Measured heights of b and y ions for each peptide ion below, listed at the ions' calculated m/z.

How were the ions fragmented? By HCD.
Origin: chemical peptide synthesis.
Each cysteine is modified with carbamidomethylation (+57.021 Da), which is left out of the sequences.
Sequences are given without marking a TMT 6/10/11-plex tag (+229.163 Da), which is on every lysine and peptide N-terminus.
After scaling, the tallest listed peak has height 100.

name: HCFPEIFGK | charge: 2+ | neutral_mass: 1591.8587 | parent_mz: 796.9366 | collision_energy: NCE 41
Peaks
peak 367.229 I=84 [b1]
peak 376.276 I=72 [y1]
peak 433.297 I=71 [y2]
peak 527.260 I=87 [b2]
peak 580.366 I=74 [y3]
peak 674.328 I=53 [b3]
peak 693.450 I=27 [y4]
peak 900.424 I=40 [b5]
peak 919.545 I=100 [y6]
peak 1013.508 I=24 [b6]
peak 1066.613 I=32 [y7]
peak 1226.644 I=25 [y8]
$$$$

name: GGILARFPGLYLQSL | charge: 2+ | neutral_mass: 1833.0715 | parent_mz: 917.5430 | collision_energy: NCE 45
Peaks
peak 132.102 I=23 [y1]
peak 219.134 I=9 [y2]
peak 287.192 I=22 [b1]
peak 344.213 I=48 [b2]
peak 457.297 I=95 [b3]
peak 549.835 I=15 [b9^2+]
peak 570.381 I=100 [b4]
peak 606.377 I=18 [b10^2+]
peak 641.418 I=51 [b5]
peak 687.908 I=11 [b11^2+]
peak 744.450 I=7 [b12^2+]
peak 797.519 I=9 [b6]
peak 890.498 I=6 [y8]
peak 944.588 I=3 [b7]
peak 1098.662 I=6 [b9]
peak 1211.746 I=3 [b10]
peak 1264.705 I=6 [y11]
$$$$

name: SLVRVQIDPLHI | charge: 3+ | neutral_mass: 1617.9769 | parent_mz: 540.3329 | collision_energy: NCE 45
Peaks
peak 132.102 I=1 [y1]
peak 269.161 I=28 [y2]
peak 317.202 I=4 [b1]
peak 343.232 I=6 [b4^2+]
peak 392.766 I=2 [b5^2+]
peak 430.286 I=12 [b2]
peak 456.795 I=21 [b6^2+]
peak 479.298 I=2 [y4]
peak 513.337 I=5 [b7^2+]
peak 529.355 I=7 [b3]
peak 570.851 I=100 [b8^2+]
peak 619.377 I=18 [b9^2+]
peak 675.919 I=4 [b10^2+]
peak 685.456 I=1 [b4]
peak 784.524 I=1 [b5]
peak 912.583 I=3 [b6]
peak 1140.694 I=5 [b8]
$$$$

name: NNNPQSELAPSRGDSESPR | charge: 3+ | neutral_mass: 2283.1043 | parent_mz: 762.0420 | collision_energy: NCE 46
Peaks
peak 175.119 I=43 [y1]
peak 272.172 I=28 [y2]
peak 344.213 I=40 [b1]
peak 359.204 I=38 [y3]
peak 458.256 I=52 [b2]
peak 572.299 I=100 [b3]
peak 575.278 I=61 [y5]
peak 636.321 I=9 [y12^2+]
peak 669.352 I=4 [b4]
peak 747.327 I=17 [y7]
peak 769.400 I=5 [b12^2+]
peak 797.410 I=10 [b5]
peak 884.442 I=7 [b6]
peak 1013.485 I=12 [b7]
$$$$

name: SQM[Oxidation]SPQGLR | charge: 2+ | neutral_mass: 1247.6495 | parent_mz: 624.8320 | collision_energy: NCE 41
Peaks
peak 175.119 I=100 [y1]
peak 288.203 I=7 [y2]
peak 317.202 I=50 [b1]
peak 345.224 I=12 [y3]
peak 445.261 I=49 [b2]
peak 473.283 I=3 [y4]
peak 570.336 I=86 [y5]
peak 592.296 I=11 [b3]
peak 657.368 I=40 [y6]
peak 679.328 I=18 [b4]
peak 804.403 I=2 [y7]
peak 904.440 I=4 [b6]
peak 961.461 I=6 [b7]
$$$$

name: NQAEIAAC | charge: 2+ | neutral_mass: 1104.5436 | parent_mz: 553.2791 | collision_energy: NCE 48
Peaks
peak 179.048 I=100 [y1]
peak 250.086 I=17 [y2]
peak 344.213 I=26 [b1]
peak 472.272 I=60 [b2]
peak 543.309 I=52 [b3]
peak 672.351 I=92 [b4]
peak 785.435 I=10 [b5]
peak 856.473 I=2 [b6]
$$$$

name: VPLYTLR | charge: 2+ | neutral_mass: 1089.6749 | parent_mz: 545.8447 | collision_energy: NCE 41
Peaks
peak 175.119 I=100 [y1]
peak 288.203 I=11 [y2]
peak 329.239 I=96 [b1]
peak 389.251 I=6 [y3]
peak 426.291 I=8 [b2]
peak 539.375 I=54 [b3]
peak 552.314 I=12 [y4]
peak 665.398 I=8 [y5]
peak 702.439 I=26 [b4]
peak 762.451 I=93 [y6]
peak 803.486 I=15 [b5]
$$$$

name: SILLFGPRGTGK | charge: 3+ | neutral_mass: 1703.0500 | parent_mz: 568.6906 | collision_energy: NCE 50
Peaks
peak 317.202 I=79 [b1]
peak 376.276 I=9 [y1]
peak 430.286 I=97 [b2]
peak 433.297 I=23 [y2]
peak 451.274 I=2 [y7^2+]
peak 534.345 I=11 [y3]
peak 543.370 I=100 [b3]
peak 591.366 I=29 [y4]
peak 656.454 I=36 [b4]
peak 803.523 I=5 [b5]
peak 860.544 I=5 [b6]
peak 901.542 I=1 [y7]
peak 1048.610 I=2 [y8]
peak 1161.694 I=1 [y9]
peak 1274.778 I=1 [y10]
$$$$

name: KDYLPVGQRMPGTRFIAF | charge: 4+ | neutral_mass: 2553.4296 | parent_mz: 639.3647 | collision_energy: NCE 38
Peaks
peak 166.086 I=20 [y1]
peak 237.123 I=7 [y2]
peak 294.218 I=7 [b1^2+]
peak 351.731 I=100 [b2^2+]
peak 433.263 I=35 [b3^2+]
peak 454.753 I=2 [y8^2+]
peak 489.805 I=56 [b4^2+]
peak 505.973 I=23 [b9^3+]
peak 538.331 I=12 [b5^2+]
peak 549.653 I=4 [b10^3+]
peak 587.428 I=2 [b1]
peak 587.865 I=22 [b6^2+]
peak 601.011 I=3 [b12^3+]
peak 616.376 I=13 [b7^2+]
peak 634.694 I=5 [b13^3+]
peak 653.377 I=2 [y5]
peak 662.353 I=3 [y11^2+]
peak 680.405 I=7 [b8^2+]
peak 690.864 I=3 [y12^2+]
peak 702.455 I=4 [b2]
peak 740.398 I=2 [y13^2+]
peak 788.924 I=26 [y14^2+]
peak 811.446 I=4 [y7]
peak 845.466 I=3 [y15^2+]
peak 865.518 I=3 [b3]
peak 908.499 I=24 [y8]
peak 926.998 I=18 [y16^2+]
peak 978.602 I=4 [b4]
peak 984.512 I=3 [y17^2+]
peak 1039.539 I=8 [y9]
$$$$

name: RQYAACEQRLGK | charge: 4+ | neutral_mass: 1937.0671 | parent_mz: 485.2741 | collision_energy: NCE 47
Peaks
peak 193.639 I=19 [b1^2+]
peak 257.669 I=21 [b2^2+]
peak 339.200 I=19 [b3^2+]
peak 351.745 I=3 [y4^2+]
peak 374.719 I=31 [b4^2+]
peak 376.276 I=22 [y1]
peak 386.271 I=37 [b1]
peak 410.237 I=27 [b5^2+]
peak 415.774 I=23 [y5^2+]
peak 433.297 I=100 [y2]
peak 480.295 I=11 [y6^2+]
peak 490.253 I=26 [b6^2+]
peak 546.381 I=45 [y3]
peak 554.774 I=12 [b7^2+]
peak 560.311 I=11 [y7^2+]
peak 595.829 I=23 [y8^2+]
peak 618.803 I=6 [b8^2+]
peak 631.348 I=11 [y9^2+]
peak 677.393 I=7 [b3]
peak 712.880 I=8 [y10^2+]
peak 748.430 I=8 [b4]
peak 819.467 I=10 [b5]
peak 1108.541 I=4 [b7]
$$$$

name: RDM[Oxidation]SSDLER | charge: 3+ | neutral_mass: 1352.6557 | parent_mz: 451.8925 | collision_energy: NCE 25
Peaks
peak 175.119 I=71 [y1]
peak 193.639 I=3 [b1^2+]
peak 251.153 I=30 [b2^2+]
peak 304.162 I=7 [y2]
peak 324.670 I=6 [b3^2+]
peak 411.702 I=3 [b5^2+]
peak 417.246 I=57 [y3]
peak 469.216 I=100 [b6^2+]
peak 525.758 I=29 [b7^2+]
peak 532.273 I=19 [y4]
peak 590.279 I=95 [b8^2+]
peak 619.305 I=24 [y5]
peak 706.337 I=14 [y6]
peak 853.372 I=8 [y7]
$$$$

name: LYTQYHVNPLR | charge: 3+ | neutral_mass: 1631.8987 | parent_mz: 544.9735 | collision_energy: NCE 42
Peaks
peak 175.119 I=51 [y1]
peak 288.203 I=3 [y2]
peak 343.254 I=41 [b1]
peak 385.256 I=27 [y3]
peak 499.299 I=57 [y4]
peak 506.318 I=46 [b2]
peak 518.277 I=10 [b6^2+]
peak 567.811 I=3 [b7^2+]
peak 598.367 I=73 [y5]
peak 607.365 I=42 [b3]
peak 624.832 I=7 [b8^2+]
peak 735.424 I=100 [y6]
peak 898.487 I=42 [y7]
peak 1026.548 I=3 [y8]
peak 1290.659 I=1 [y10]
$$$$